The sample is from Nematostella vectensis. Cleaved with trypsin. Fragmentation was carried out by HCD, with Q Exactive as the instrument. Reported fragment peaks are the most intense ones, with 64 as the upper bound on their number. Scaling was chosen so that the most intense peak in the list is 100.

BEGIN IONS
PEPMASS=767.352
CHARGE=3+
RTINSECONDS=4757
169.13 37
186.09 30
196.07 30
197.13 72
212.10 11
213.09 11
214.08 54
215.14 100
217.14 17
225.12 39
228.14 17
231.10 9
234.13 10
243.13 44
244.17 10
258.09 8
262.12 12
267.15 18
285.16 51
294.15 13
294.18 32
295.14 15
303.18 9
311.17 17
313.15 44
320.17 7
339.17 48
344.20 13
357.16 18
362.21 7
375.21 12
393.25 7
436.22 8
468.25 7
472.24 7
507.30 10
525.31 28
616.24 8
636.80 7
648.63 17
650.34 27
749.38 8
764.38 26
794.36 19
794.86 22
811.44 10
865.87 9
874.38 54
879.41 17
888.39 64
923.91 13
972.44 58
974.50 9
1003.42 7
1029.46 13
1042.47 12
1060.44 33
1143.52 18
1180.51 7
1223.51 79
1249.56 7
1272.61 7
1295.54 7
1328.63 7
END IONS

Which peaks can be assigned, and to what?
197.13 (y3 2+), 212.10 (NP internal), 215.14 (a2), 225.12 (b2-H2O), 228.14 (LN internal), 243.13 (b2), 258.09 (PC[Carbamidomethyl] internal), 294.18 (y2), 311.17 (NPV internal), 339.17 (b3-H2O), 357.16 (PVC[Carbamidomethyl] internal), 393.25 (y3), 436.22 (b4-H2O), 616.24 (PVC[Carbamidomethyl]GSD internal), 648.63 (y17 3+), 650.34 (y5), 764.38 (y6), 794.36 (y14 2+), 794.86 (y14 2+ 13C), 865.87 (b16-NH3 2+), 874.38 (b16 2+), 879.41 (y7), 923.91 (y16 2+), 972.44 (y17 2+), 1029.46 (y18 2+), 1042.47 (y8), 1143.52 (y9), 1328.63 (y11)

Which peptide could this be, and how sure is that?
ELNPVC[Carbamidomethyl]GSDGKTYDNPC[Carbamidomethyl]VFK
Reliability: 99%